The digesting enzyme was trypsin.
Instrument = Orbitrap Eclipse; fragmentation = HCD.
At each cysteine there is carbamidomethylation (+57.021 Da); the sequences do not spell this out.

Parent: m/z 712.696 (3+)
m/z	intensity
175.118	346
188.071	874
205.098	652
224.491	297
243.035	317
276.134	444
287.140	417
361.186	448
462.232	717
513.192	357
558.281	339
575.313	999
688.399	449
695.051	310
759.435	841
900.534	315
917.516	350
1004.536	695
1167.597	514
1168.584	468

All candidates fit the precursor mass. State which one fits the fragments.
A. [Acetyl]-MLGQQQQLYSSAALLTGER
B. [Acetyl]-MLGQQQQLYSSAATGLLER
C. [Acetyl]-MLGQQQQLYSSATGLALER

Candidate A: [Acetyl]-MLGQQQQLYSSAALLTGER. Ion types: b and y; matched: 9 for A, 7 for B and 6 for C.

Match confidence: firm, 99%
Matched peaks: 175.118 is y1 | 287.140 is b2 | 361.186 is y3 | 462.232 is y4 | 558.281 is y5-NH3 | 575.313 is y5 | 688.399 is y6 | 759.435 is y7 | 1004.536 is y10 | 1167.597 is y11